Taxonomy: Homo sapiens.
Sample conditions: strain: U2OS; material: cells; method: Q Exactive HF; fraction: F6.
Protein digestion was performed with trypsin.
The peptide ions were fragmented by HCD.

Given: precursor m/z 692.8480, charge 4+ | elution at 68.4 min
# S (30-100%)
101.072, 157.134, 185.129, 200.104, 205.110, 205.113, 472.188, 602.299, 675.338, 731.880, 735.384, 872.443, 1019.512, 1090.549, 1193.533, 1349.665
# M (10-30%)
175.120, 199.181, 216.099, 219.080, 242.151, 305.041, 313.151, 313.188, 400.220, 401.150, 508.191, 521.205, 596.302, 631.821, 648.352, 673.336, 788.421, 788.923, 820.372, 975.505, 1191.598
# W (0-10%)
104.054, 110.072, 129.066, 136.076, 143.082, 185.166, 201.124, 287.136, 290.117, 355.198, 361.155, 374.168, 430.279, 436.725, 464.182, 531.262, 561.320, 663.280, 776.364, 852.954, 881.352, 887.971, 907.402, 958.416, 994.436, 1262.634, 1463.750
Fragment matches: 175.120 [y1+ +R], 430.279 [y4+ +ALA], 561.320 [y5+ +M], 648.352 [y6+ +S], 735.384 [y7+ +S], 872.443 [y8+ +H], 436.725 [y8++], 1019.512 [y9+ +F], 1090.549 [y10+ +A], 1191.598 [y11+ +T], 596.302 [y11++], 1262.634 [y12+ +A], 631.821 [y12++], 1349.665 [y13+ +S], 675.338 [y13++], 731.880 [y14++ +I], 788.421 [y15++ +I], 887.971 [y17++ +AQ], 185.129 [b2+ +AL], 313.188 [b3+ +Q], 400.220 [b4+ +S], 531.262 [b5+ +M], 602.299 [b6+ +A], 673.336 [b7+ +A], 820.372 [b8+ +M(+15.99)], 907.402 [b9+ +S], 994.436 [b10+ +S], 1193.533 [b12+ +AQ], 157.134 [a2+], 143.082 [internal-AA], 200.104 [internal-AQ], 201.124 [internal-IS], 216.099 [internal-QS], 219.080 [internal-SM], 242.151 [internal-LQ], 287.136 [internal-SAQ], 290.117 [internal-SMA], 361.155 [internal-SMAA], 374.168 [internal-SSAQ], 101.072 [Q immonium], 104.054 [M immonium], 110.072 [H immonium], 788.923 [y15++ M+1]
Peptide candidates:
- ALQSMAAM(+15.99)SSAQIISATAFHSSMALAR (0.99)
Mods: oxidation on M8
Calculated monoisotopic mass: 2767.3455 Da
Explained intensity: 76%
Bonds covered: 22 of 26
Protein match: Transcriptional enhancer factor TEF-3 (TEAD4, Q15561)
Protein's organism: Homo sapiens